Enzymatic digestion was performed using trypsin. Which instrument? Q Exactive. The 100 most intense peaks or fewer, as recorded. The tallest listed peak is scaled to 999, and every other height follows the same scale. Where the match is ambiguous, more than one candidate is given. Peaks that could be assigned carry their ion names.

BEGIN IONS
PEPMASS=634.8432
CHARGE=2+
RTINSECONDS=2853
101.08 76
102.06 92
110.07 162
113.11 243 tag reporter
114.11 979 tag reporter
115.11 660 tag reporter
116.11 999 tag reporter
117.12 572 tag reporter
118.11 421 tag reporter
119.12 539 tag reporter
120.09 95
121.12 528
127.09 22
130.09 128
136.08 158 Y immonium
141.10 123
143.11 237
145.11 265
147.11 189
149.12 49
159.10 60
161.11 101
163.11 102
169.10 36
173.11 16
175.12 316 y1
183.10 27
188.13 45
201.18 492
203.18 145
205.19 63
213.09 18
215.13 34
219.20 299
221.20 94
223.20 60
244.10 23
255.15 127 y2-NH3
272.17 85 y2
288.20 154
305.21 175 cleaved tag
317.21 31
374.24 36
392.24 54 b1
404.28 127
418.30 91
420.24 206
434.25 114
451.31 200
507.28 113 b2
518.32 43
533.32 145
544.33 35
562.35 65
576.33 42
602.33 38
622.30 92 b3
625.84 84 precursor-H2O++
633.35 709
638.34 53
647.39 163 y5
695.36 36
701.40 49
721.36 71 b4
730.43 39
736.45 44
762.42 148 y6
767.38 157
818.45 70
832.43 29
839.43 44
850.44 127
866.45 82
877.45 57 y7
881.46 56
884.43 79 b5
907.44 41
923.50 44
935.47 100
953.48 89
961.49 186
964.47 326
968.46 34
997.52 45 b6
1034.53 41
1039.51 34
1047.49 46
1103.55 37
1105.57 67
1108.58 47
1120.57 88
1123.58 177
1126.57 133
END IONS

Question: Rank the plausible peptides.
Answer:
1) [+304.2054]-SN[+0.9840]DVYLPR (99%)

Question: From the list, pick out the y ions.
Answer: y1, y2, y5, y6 and y7.

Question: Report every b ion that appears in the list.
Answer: b1, b2, b3, b4, b5 and b6.